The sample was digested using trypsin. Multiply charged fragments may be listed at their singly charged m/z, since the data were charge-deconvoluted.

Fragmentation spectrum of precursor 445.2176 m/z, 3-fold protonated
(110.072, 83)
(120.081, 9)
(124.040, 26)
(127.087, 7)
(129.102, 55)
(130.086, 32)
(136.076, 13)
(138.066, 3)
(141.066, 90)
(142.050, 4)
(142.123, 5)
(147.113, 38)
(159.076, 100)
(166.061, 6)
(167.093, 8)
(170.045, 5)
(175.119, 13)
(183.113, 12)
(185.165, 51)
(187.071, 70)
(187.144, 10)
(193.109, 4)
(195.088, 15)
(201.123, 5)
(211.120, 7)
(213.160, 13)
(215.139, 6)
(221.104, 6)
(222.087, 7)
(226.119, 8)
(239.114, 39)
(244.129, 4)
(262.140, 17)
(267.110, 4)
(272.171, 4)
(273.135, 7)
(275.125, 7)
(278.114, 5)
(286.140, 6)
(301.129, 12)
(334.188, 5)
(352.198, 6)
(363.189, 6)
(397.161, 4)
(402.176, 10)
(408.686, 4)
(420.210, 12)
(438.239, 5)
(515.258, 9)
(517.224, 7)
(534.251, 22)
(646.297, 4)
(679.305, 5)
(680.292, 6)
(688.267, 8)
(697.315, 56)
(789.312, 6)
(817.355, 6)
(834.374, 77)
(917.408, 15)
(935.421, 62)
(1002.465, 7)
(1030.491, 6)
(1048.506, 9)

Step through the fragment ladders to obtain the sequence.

The 3+ precursor at m/z 445.2176 corresponds to a neutral mass of 1332.631 Da.

y ions read from the C-terminal end; the starting point is water plus a proton (19.018):
y1 147.113: +128.095 = K
y2 262.140: +115.027 = D
y3 363.189: +101.049 = T
y4 420.210: +57.021 = G
y5 534.251: +114.041 = N
y6 697.315: +163.064 = Y
y7 834.374: +137.059 = H
y8 935.421: +101.047 = T
y9 1048.506: +113.085 = L/I
Last y ion to whole peptide (MH+): 285.13 = a gap that fits E + R, or V + W (order open)

From the N-terminus, the b series, with one proton (1.007) as its origin:
b 187.071: +186.064 = a gap that fits W, or A + D, or E + G (order open)
b 286.140: +99.069 = V

These singly charged ions give only part of the sequence: <186.064>VLTHYNGTDK. Mass does not tell L from I, so L stands for either.

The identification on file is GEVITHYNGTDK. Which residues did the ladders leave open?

186.064: GE, 186.064 by calculation
Peptide mass: 1332.631 Da (calculated).

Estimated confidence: 99%
Fragment ions: 110.072 imm(H); 129.102 y1-H2O+; 130.086 y1-NH3+; 136.076 imm(Y); 147.113 y1+; 159.076 a2+; 185.165 int. VI-CO; 187.071 b2+; 187.144 int. IT-CO; 211.120 int. TH-CO; 213.160 int. VI; 215.139 int. IT; 221.104 int. TH-H2O; 239.114 int. TH; 244.129 y2-H2O+; 262.140 y2+; 273.135 int. HY-CO; 278.114 int. YN; 286.140 b3+; 301.129 int. HY; 334.188 int. ITH-H2O; 352.198 int. ITH; 363.189 y3+; 402.176 int. THY; 408.686 y7-H2O++; 420.210 y4+; 515.258 int. ITHY; 517.224 y5-NH3+; 534.251 y5+; 679.305 y6-H2O+; 680.292 y6-NH3+; 697.315 y6+; 817.355 y7-NH3+; 834.374 y7+; 917.408 y8-H2O+; 935.421 y8+; 1030.491 y9-H2O+; 1048.506 y9+